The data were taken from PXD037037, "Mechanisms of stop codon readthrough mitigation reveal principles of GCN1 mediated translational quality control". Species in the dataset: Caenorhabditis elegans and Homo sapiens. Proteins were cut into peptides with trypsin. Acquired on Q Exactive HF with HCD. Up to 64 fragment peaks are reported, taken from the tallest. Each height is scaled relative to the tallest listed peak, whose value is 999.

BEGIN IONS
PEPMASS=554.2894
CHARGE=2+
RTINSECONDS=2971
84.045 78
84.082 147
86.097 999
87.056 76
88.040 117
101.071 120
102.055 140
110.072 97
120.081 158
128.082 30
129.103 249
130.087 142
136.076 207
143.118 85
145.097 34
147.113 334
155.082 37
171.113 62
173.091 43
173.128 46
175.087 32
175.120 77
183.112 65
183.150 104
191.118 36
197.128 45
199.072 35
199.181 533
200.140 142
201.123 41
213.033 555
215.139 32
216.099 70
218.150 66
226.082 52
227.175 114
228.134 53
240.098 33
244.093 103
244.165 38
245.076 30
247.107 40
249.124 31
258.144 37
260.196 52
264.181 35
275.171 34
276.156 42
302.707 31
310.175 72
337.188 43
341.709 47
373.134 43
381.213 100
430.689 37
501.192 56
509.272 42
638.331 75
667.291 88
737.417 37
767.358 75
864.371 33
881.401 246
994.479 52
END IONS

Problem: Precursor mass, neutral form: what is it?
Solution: Neutral mass: 1106.564 Da; formula: (m/z − 1.00728) × 2.

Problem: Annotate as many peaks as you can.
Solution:
- y1 +K, 147.113
- y2 +A, 218.150
- y3 +Y, 381.213
- y4 +Q, 509.272
- y6 +EE, 767.358
- y7 +N, 881.401
- y8 +L, 994.479
- b2 +LL, 227.175
- y1-18, 129.103
- y1-17, 130.087
- y2-18, 200.140
- y2-17, 201.123
- y7-17, 864.371
- a2, 199.181
- internal NE-28, 216.099
- internal NE-18, 226.082
- internal LN, 228.134
- internal NE, 244.093
- internal NEE, 373.134
- internal NEEQ, 501.192
- Imm-E-18, 84.045
- Imm-K-17, 84.082
- Imm-L/I, 86.097
- Imm-N, 87.056
- Imm-Q, 101.071
- Imm-E, 102.055
- Imm-Y, 136.076

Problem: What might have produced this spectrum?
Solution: LLNEEQYAK [0.99]

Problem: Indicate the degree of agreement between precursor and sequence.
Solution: The computed m/z is 554.2877; the error is therefore +3.1 ppm.

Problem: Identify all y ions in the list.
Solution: y1, y2, y3, y4, y6, y7 and y8.

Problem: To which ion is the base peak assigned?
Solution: m/z 86.097 = Imm-L/I; the immonium ion of leucine or isoleucine.